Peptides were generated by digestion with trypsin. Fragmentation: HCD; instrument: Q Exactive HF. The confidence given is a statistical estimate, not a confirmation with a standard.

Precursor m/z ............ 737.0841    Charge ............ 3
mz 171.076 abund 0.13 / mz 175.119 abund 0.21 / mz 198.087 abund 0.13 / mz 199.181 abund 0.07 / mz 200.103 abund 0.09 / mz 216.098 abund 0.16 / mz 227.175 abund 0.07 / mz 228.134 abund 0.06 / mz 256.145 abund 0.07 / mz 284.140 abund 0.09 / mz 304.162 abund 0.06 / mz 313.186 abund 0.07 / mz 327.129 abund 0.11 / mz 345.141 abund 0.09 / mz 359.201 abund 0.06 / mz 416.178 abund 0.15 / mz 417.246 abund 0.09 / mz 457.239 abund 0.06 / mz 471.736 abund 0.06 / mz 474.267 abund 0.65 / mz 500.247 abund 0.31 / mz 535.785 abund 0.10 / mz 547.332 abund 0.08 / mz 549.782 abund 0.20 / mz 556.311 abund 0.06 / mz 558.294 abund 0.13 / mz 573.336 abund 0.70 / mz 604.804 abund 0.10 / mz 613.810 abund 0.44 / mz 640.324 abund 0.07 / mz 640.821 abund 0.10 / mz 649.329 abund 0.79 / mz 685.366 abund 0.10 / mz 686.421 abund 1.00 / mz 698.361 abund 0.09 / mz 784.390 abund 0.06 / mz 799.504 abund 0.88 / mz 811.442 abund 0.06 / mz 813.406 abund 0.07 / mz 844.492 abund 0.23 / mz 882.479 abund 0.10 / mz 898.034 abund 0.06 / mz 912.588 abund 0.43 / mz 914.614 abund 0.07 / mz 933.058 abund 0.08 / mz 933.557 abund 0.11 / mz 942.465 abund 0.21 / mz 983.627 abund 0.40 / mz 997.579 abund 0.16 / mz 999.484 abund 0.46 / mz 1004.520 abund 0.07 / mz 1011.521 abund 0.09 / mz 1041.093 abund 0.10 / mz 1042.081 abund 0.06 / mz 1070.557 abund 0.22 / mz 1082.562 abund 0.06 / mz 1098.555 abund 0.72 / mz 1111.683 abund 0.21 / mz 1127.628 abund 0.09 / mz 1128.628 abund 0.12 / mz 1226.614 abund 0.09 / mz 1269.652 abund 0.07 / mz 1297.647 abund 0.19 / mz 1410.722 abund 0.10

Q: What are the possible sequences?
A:
  (+57.02)-ASEALRQEGVQALILVGLER - strong

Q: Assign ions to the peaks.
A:
mz,ion
175.119,y(1)
304.162,y(2)
417.246,y(3)
474.267,y(4)
573.336,y(5)
686.421,y(6)
799.504,y(7)
912.588,y(8)
983.627,y(9)
1111.683,y(10)
933.058,y(17)²⁺
997.579,y(18)²⁺
1041.093,y(19)²⁺
216.098,b(2)
345.141,b(3)
416.178,b(4)
685.366,b(6)
942.465,b(8)
471.736,b(8)²⁺
999.484,b(9)
500.247,b(9)²⁺
1098.555,b(10)
549.782,b(10)²⁺
1226.614,b(11)
613.810,b(11)²⁺
1297.647,b(12)
649.329,b(12)²⁺
457.239,y(4)-NH3
556.311,y(5)-NH3
198.087,b(2)-H2O
327.129,b(3)-H2O
604.804,b(11)-H2O²⁺
640.324,b(12)-H2O²⁺
640.821,b(12)-NH3²⁺
1070.557,a(10)
1269.652,a(12)
199.181,internal LI-CO
200.103,internal QA
227.175,internal LI
228.134,internal VQ
313.186,internal QAL
933.557,y(17)²⁺ M+1

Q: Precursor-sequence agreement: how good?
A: From the calculated m/z, 737.0815, an error of +3.5 ppm follows.

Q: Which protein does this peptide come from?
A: Collagen alpha-3(VI) chain (COL6A3, A0A8D0XST9), residues 1964 to 1983; it is shared, with other genes numbering 85.

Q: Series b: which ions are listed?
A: b2, b3, b4, b6, b8, b9, b10, b11 and b12.

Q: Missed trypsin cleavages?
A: 1 in total, after R6.